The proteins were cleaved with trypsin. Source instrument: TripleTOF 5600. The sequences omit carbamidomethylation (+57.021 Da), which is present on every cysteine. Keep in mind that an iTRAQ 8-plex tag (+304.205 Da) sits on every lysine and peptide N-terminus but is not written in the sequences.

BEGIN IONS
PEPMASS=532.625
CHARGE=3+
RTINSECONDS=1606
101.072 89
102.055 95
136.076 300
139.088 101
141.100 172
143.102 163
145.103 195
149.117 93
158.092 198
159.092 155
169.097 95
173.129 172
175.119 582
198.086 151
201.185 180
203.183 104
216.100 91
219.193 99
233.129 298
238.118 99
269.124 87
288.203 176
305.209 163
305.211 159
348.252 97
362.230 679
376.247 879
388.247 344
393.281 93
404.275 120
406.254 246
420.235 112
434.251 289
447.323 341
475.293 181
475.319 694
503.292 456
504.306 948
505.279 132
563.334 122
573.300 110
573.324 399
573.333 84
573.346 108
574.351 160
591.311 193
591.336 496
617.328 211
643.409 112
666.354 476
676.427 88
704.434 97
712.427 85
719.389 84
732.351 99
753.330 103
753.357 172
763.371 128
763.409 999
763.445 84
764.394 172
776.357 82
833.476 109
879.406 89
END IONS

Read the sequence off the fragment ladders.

The neutral mass is 1594.853 Da for the 3+ precursor at m/z 532.625.

Reading the y ions from the C-terminus, with water plus a proton (19.018) as the start:
y1 175.119: +156.101 = R
y2 288.203: +113.084 = L/I
y? 503.292: +215.089 = perhaps N + T, or Q + S (order unknown)
y? 666.354: +163.062 = Y
y? 763.409: +97.055 = P
Delta mass, final y ion to intact peptide (MH+): 832.45 = an open gap

b ladder from the N-terminus, baseline proton = 1.007:
b1 376.247: +375.240 = A with the terminal +304.21
b2 504.306: +128.059 = Q
b3 591.336: +87.030 = S
b4 704.434: +113.098 = L/I
b5 833.476: +129.042 = E

The steps fix AQSLEPY<215.089>LR, where a mass stands for residues that they leave open. Leu and Ile weigh the same, so both are written L.

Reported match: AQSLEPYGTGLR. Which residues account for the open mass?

Gap 215.089 -> GTG (215.091)
Peptide mass: 1594.862 Da (calculated).

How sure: confident
Peak identities:
Imm-Q	101.072
Imm-E	102.055
Imm-Y	136.076
y1-NH3	158.092
y1	175.119
internal QS-H2O	198.086
internal QS	216.100
y2	288.203
intact tag	305.211
a1	348.252
b1	376.247
y5	503.292
b2	504.306
b3-H2O	573.333
b3	591.336
y6	666.354
a4	676.427
b4	704.434
y7	763.409
b5	833.476